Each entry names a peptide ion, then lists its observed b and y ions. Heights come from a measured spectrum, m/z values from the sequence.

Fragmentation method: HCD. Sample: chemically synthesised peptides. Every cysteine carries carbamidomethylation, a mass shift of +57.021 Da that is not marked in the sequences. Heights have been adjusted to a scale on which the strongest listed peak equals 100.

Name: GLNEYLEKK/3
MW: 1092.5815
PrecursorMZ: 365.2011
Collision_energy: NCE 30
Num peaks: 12
147.113 75 y1
171.113 43 b2
259.171 4 y4++
275.208 78 y2
285.156 3 b3
340.703 9 y5++
404.250 38 y3
405.224 3 y6++
462.245 30 y7++
517.334 68 y4
680.398 100 y5
809.440 24 y6

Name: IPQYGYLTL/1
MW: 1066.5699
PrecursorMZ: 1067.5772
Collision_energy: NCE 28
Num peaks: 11
211.144 13 b2
233.150 6 y2
339.203 31 b3
502.266 36 b4
559.287 31 b5
722.351 100 b6
729.382 17 y6
835.435 61 b7
857.440 7 y7
936.483 18 b8
954.493 74 y8

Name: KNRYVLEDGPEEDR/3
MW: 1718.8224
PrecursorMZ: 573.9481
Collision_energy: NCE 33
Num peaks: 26
175.119 87 y1
281.658 7 b4++
290.146 31 y2
323.146 63 y5++
331.193 22 b5++
351.656 15 y6++
387.735 23 b6++
399.246 6 b3
419.188 30 y3
452.256 20 b7++
509.769 24 b8++
538.280 18 b9++
548.231 38 y4
562.310 10 b4
645.284 49 y5
661.378 26 b5
702.305 100 y6
739.350 12 y12++
773.363 5 b13++
774.462 11 b6
796.371 32 y13++
817.332 51 y7
903.505 10 b7
1018.532 36 b8
1059.459 6 y9
1075.553 7 b9

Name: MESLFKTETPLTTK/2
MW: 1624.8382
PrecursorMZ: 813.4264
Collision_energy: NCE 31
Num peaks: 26
147.113 100 y1
248.160 41 y2
261.090 43 b2
348.122 50 b3
349.208 34 y3
395.221 5 y7++
461.206 17 b4
462.292 4 y4
509.793 8 y9++
559.345 53 y5
582.784 7 b10++
583.327 11 y10++
608.275 10 b5
639.869 7 y11++
660.393 27 y6
736.370 6 b6
747.906 12 y13++
789.435 25 y7
837.417 12 b7
890.483 86 y8
966.460 9 b8
1018.578 66 y9
1067.508 24 b9
1165.646 54 y10
1277.645 11 b11
1378.692 6 b12

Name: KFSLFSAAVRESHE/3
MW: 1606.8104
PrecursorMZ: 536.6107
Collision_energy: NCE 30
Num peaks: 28
148.060 19 y1
276.171 13 b2
285.119 9 y2
363.203 2 b3
372.151 8 y3
378.685 1 y6++
414.204 3 y7++
426.734 1 b8++
449.723 4 y8++
493.239 15 y9++
501.194 2 y4
554.319 2 b10++
566.773 40 y10++
618.840 4 b11++
623.315 19 y11++
657.295 8 y5
662.356 11 b12++
666.831 100 y12++
710.387 1 b6
730.886 11 b13++
740.365 77 y13++
756.363 7 y6
781.424 2 b7
827.401 10 y7
852.461 1 b8
898.438 7 y8
985.470 16 y9
1132.538 8 y10